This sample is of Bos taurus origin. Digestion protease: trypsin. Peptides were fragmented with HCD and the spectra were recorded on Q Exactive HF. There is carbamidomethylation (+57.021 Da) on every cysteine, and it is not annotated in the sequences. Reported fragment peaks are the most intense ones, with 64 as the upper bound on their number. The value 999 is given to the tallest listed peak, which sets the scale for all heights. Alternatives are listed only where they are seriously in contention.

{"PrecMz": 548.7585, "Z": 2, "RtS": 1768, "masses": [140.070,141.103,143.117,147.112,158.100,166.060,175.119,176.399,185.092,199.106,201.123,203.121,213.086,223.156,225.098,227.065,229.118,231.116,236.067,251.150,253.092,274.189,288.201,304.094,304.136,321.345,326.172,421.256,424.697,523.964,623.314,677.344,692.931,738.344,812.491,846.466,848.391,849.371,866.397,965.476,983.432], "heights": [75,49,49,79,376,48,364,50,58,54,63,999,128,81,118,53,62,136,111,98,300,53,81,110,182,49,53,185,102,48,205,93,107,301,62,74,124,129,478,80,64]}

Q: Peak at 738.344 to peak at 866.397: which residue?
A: That is a gap of 128.053, so it matches glutamine (Q) (residue mass 128.059).

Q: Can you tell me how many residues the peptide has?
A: It has 9 residues.

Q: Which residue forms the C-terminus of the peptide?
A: Arginine (R).

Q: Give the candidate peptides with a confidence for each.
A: MVQDSDFVR, 99%

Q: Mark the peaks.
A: 175.119 [y1] | 203.121 [a2] | 231.116 [b2] | 274.189 [y2] | 421.256 [y3] | 424.697 [y7-18^2] | 623.314 [y5] | 738.344 [y6] | 848.391 [y7-18] | 849.371 [y7-17] | 866.397 [y7] | 965.476 [y8]

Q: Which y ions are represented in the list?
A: y1, y2, y3, y5, y6, y7 and y8.

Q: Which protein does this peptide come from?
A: Peptidyl-prolyl cis-trans isomerase FKBP10 (FKBP10, Q2HJ89), residues 171 to 179.

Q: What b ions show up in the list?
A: b2.

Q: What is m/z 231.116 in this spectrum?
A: At m/z 231.116 the ion is b2, which denotes the first 2 residues (MV), charge 1+.